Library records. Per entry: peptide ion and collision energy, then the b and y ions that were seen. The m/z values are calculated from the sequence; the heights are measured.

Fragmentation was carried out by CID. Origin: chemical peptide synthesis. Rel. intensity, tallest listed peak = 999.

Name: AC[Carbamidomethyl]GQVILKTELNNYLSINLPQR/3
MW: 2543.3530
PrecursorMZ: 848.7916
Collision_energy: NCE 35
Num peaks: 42
400.230 220 y3
417.155 20 b4
470.782 20 y8(2+)
513.314 80 y4
516.224 30 b5
552.314 10 y9(2+)
607.334 20 b11(2+)
609.336 20 y10(2+)
627.357 180 y5
629.308 40 b6
664.356 30 b12(2+)
666.357 30 y11(2+)
721.377 100 b13(2+)
722.899 30 y12(2+)
740.441 130 y6
742.392 90 b7
787.420 40 y13(2+)
802.909 310 b14(2+)
827.473 999 y7
837.944 80 y14(2+)
859.451 50 b15(2+)
870.487 20 b8
901.992 40 y15(2+)
902.967 70 b16(2+)
940.557 230 y8
958.534 80 y16(2+)
959.509 120 b17(2+)
971.534 20 b9
1015.076 40 y17(2+)
1016.530 150 b18(2+)
1064.610 230 y18(2+)
1073.072 549 b19(2+)
1100.577 50 b10
1103.621 140 y9
1121.599 40 b20(2+)
1128.639 20 y19(2+)
1157.150 90 y20(2+)
1185.628 60 b21(2+)
1213.661 30 b11
1217.664 20 y10
1327.704 20 b12
1331.707 10 y11

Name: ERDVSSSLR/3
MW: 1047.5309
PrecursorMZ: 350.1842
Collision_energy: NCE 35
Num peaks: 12
175.119 83 y1
231.637 416 y4(2+)
250.627 166 b4(2+)
275.153 250 y5(2+)
288.203 166 y2
294.143 500 b5(2+)
375.235 500 y3
401.178 83 b3
462.267 999 y4
500.246 333 b4
549.299 166 y5
587.278 166 b5

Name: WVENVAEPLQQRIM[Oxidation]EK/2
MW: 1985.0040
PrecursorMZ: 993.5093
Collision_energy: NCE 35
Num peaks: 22
423.191 37 y3
529.241 37 b4
579.819 37 y9(2+)
628.309 185 b5
692.376 111 y5
699.346 111 b6
729.393 74 y12(2+)
786.414 259 y13(2+)
820.435 111 y6
828.389 222 b7
850.935 259 y14(2+)
855.935 74 b14(2+)
900.470 111 y15(2+)
920.457 111 b15(2+)
948.493 185 y7
1158.630 999 y9
1166.584 74 b10
1287.673 296 y10
1294.643 259 b11
1358.710 481 y11
1450.744 74 b12
1563.828 111 b13

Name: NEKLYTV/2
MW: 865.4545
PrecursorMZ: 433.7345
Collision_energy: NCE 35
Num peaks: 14
219.134 413 y2
244.093 362 b2
312.192 34 y5(2+)
324.671 34 b5(2+)
372.188 86 b3
375.195 431 b6(2+)
376.713 517 y6(2+)
382.197 190 y3
485.272 155 b4
495.281 69 y4
623.376 999 y5
648.335 500 b5
749.383 861 b6
752.419 69 y6

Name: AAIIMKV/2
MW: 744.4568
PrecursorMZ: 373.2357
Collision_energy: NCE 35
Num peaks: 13
118.086 130 y1
143.081 260 b2
246.181 80 y2
256.166 490 b3
302.199 999 y5(2+)
314.696 370 b6(2+)
337.717 40 y6(2+)
377.222 30 y3
490.306 879 y4
500.290 290 b5
603.390 899 y5
628.385 529 b6
674.427 30 y6

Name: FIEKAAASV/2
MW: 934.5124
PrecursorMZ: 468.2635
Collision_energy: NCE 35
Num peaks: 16
205.118 150 y2
261.160 310 b2
276.155 50 y3
347.193 20 y4
390.202 60 b3
394.729 30 y8(2+)
409.724 110 b8(2+)
418.230 40 y5
518.297 20 b4
546.325 90 y6
589.334 30 b5
660.372 130 b6
675.367 999 y7
731.409 250 b7
788.451 30 y8
818.441 200 b8

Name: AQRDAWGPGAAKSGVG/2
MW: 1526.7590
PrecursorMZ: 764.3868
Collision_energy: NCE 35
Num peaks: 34
319.161 20 y4
356.204 50 b3
372.206 90 y9(2+)
441.714 10 b8(2+)
447.256 140 y5
470.225 40 b9(2+)
471.231 300 b4
505.744 80 b10(2+)
518.293 160 y6
529.275 30 y12(2+)
541.262 60 b11(2+)
542.268 210 b5
586.788 20 y13(2+)
589.330 60 y7
605.310 50 b12(2+)
646.352 60 y8
648.826 549 b13(2+)
664.839 80 y14(2+)
677.337 260 b14(2+)
726.871 420 b15(2+)
728.347 999 b6
728.868 300 y15(2+)
743.405 270 y9
785.369 559 b7
800.426 360 y10
882.422 60 b8
939.443 130 b9
986.505 110 y11
1010.480 619 b10
1057.542 190 y12
1081.517 759 b11
1172.569 40 y13
1209.612 130 b12
1328.671 20 y14

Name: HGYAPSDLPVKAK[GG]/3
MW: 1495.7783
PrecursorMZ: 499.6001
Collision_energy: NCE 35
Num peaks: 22
261.156 20 y1
263.624 30 b5(2+)
307.140 10 b6(2+)
328.708 999 y5(2+)
332.193 10 y2
364.654 90 b7(2+)
385.250 70 y6(2+)
421.196 230 b8(2+)
429.188 70 b4
442.764 20 y7(2+)
460.288 60 y3
469.722 60 b9(2+)
486.280 10 y8(2+)
519.256 10 b10(2+)
559.356 90 y4
570.325 20 y10(2+)
613.273 30 b6
618.822 450 b12(2+)
651.856 20 y11(2+)
656.409 809 y5
728.300 589 b7
841.384 260 b8